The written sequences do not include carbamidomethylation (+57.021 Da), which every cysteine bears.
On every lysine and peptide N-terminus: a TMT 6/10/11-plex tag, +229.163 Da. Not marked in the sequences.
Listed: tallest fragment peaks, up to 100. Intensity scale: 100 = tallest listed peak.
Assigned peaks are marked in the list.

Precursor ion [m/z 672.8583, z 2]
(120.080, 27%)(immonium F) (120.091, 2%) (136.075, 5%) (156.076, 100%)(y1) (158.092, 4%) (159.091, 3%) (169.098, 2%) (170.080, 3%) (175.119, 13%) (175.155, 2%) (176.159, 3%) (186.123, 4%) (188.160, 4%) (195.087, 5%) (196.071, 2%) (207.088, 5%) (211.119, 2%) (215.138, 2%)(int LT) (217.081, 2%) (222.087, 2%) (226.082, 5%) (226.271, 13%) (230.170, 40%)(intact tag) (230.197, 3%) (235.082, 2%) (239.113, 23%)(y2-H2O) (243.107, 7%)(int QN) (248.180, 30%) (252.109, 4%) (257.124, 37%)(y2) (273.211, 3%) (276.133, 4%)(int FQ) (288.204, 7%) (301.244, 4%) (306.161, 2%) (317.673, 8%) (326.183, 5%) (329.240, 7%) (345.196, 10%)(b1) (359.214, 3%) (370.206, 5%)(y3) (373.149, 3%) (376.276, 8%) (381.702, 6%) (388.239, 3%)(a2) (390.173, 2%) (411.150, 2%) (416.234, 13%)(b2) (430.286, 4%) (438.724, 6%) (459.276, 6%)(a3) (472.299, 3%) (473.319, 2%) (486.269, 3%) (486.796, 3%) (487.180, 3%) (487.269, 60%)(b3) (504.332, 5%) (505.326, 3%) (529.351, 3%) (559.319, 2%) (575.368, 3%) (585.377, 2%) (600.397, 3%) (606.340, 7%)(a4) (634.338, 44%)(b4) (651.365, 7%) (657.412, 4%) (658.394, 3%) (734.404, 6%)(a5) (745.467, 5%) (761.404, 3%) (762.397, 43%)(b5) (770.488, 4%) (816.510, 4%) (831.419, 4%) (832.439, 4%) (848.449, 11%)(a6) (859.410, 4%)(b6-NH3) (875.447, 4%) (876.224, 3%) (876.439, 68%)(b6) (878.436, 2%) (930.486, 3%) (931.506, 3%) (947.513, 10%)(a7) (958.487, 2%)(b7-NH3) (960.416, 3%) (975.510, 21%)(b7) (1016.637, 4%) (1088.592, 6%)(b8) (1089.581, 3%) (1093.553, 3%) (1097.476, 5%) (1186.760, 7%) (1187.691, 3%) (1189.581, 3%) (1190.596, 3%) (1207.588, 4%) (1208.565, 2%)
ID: DAAFQNVLTH, 0.99
Formula: C57[13C]4H94N15[15N]O18; Matched intensity: 64%; Protein match: Outer mitochondrial transmembrane helix translocase (ATAD1, Q8NBU5); Location: 348-357; Organism: Homo sapiens; Neutral mass: 1343.702 Da; Residues the ladder does not order: none

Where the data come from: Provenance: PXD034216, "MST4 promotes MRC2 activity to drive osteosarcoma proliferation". This one is from Homo sapiens. Recorded for this sample: strain: SaOS-2; material: osteosarcoma cells; tmt mix: MST4 overexpression and empty vector control, three replicates each. The proteins were cleaved with trypsin. Fragmentation by HCD; spectra measured on Orbitrap Fusion.